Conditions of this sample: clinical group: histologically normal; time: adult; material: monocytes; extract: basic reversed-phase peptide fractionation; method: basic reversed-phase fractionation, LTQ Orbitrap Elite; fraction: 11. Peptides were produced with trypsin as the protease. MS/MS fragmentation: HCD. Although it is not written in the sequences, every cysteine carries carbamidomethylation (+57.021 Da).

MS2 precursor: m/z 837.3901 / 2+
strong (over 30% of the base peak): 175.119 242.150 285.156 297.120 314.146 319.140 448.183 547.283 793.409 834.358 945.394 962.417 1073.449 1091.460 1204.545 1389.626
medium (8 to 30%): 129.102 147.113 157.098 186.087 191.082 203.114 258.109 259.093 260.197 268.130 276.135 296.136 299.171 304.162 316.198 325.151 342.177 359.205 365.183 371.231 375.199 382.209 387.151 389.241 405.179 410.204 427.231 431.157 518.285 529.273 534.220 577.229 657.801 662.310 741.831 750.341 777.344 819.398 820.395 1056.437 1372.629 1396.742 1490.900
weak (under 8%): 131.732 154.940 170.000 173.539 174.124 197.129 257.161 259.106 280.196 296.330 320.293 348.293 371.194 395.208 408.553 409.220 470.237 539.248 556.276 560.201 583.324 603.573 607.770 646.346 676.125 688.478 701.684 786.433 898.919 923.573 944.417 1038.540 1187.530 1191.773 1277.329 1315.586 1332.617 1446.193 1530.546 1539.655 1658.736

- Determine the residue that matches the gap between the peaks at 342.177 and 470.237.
  Subtraction gives 128.060, which matches the residue mass of glutamine (Q) (128.059).

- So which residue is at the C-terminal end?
  Arginine, R.

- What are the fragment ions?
  175.119 (y1), 304.162 (y2), 375.199 (y3), 547.283 (y5), 662.310 (y6), 777.344 (y7), 834.358 (y8), 962.417 (y9), 1091.460 (y10), 1204.545 (y11), 1389.626 (y13), 157.098 (b1), 285.156 (b2), 342.177 (b3), 470.237 (b4), 583.324 (b5), 529.273 (y5-H2O), 945.394 (y9-NH3), 1073.449 (y10-H2O), 1187.530 (y11-NH3), 1315.586 (y12-NH3), 657.801 (y12-H2O++), 750.341 (y14-H2O++), 268.130 (b2-NH3), 325.151 (b3-NH3), 129.102 (a1), 257.161 (a2), 186.087 (int QG), 242.150 (int QL), 258.109 (int EQ), 299.171 (int GQL), 314.146 (int QGQ), 371.194 (int QLE), 427.231 (int QGQL)

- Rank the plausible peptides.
  [Carbamyl]-LQGQLEQGDDTAAER
Est. probability: 99%